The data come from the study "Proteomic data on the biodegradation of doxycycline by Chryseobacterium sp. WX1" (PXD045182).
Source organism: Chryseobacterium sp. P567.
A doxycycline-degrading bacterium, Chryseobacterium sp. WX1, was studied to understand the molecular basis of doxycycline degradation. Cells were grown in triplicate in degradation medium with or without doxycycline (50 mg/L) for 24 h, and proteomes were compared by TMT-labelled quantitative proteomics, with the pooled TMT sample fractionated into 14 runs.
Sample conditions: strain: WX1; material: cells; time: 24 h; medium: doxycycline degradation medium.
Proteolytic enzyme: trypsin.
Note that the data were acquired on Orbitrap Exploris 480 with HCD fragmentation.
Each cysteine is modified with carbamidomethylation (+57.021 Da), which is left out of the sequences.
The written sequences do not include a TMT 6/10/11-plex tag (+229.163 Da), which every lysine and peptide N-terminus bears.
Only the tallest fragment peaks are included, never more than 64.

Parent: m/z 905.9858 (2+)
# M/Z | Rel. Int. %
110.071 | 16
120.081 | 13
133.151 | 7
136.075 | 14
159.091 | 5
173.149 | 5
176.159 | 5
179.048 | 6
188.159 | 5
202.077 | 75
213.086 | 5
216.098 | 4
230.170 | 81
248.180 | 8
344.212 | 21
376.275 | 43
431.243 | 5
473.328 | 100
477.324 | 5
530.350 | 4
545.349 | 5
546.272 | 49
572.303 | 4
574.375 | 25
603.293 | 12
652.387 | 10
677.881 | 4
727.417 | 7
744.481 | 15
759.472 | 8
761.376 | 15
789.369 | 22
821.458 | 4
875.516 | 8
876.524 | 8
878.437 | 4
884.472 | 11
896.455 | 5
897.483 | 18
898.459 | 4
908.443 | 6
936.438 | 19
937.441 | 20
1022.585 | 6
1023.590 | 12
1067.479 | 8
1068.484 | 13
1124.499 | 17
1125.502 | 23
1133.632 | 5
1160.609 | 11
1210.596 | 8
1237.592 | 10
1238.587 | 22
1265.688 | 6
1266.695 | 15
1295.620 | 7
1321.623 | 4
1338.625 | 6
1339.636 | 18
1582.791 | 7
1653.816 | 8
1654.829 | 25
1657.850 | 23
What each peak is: y2 (473.328), intact tag (230.170), b3 (546.272), y1 (376.275), y3 (574.375), b8 isotope (1125.502), b5 (789.369), b1 (344.212), b6 isotope (937.441), b6 (936.438), b8 (1124.499), y5 (744.481), a5 (761.376), Imm-F (120.081), b4 (603.293), b9 (1237.592), y6 isotope (876.524), b7 (1067.479), y6 (875.516), a6 (908.443), y9 (1265.688), b10 (1338.625), y7 (1022.585), b2 (431.243), Imm-W (159.091)
Peptide: NSDGWFMGITPK
Estimated confidence: very strong
Modified residues: only the fixed ones | Theoretical neutral mass: 1809.9489 Da | Error: +4.5 ppm | Share of listed intensity explained: 56% | Cleavages seen: 11 of 11 | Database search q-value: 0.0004